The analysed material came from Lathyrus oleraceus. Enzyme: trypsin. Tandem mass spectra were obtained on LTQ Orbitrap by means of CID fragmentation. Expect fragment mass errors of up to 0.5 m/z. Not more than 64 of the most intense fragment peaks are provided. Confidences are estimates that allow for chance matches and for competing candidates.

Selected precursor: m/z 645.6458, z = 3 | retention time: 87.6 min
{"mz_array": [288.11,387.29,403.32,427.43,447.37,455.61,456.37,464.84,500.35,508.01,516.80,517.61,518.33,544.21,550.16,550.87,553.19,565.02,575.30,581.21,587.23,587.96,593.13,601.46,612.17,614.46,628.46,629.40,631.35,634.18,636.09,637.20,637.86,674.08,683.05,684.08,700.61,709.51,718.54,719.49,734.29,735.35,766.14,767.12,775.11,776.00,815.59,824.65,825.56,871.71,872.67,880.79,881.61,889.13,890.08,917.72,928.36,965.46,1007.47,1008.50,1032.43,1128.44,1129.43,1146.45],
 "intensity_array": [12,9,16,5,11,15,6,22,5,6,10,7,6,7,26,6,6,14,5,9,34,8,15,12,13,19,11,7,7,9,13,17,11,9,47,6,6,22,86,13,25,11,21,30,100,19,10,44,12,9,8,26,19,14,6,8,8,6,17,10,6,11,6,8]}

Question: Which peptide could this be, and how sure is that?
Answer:
1. TGEVIAHVAEGHSEDIDR, probability 0.99

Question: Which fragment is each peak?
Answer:
- b3, 288.11
- b4, 387.29
- y3, 403.32
- y8++, 464.84
- y4, 518.33
- y15+++, 550.16
- b6-H2O, 553.19
- y10++, 565.02
- b12++, 601.46
- y17+++, 612.17
- y11++, 614.46
- y12++, 683.05
- b14++ or y13-H2O++, 709.51
- y13++, 718.54
- y6, 734.29
- y6 iso1, 735.35
- b15++, 767.12
- y14++, 775.11
- y15++, 824.65
- b17++, 880.79
- y16++, 889.13
- y17++, 917.72
- y8, 928.36
- b10, 1007.47
- b10 iso1, 1008.50
- y10, 1128.44
- y10 iso1, 1129.43

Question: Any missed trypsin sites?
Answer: None.

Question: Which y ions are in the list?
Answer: y3, y4, y6, y8, y10, y11, y12, y13, y14, y15, y16 and y17.

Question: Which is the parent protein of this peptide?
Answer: aldehyde dehydrogenase (NAD(+)) (KIW84_043710, A0A9D5APG0, Pisum sativum), residues 85 to 102.

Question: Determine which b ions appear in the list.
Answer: b3, b4, b10, b12, b15 and b17.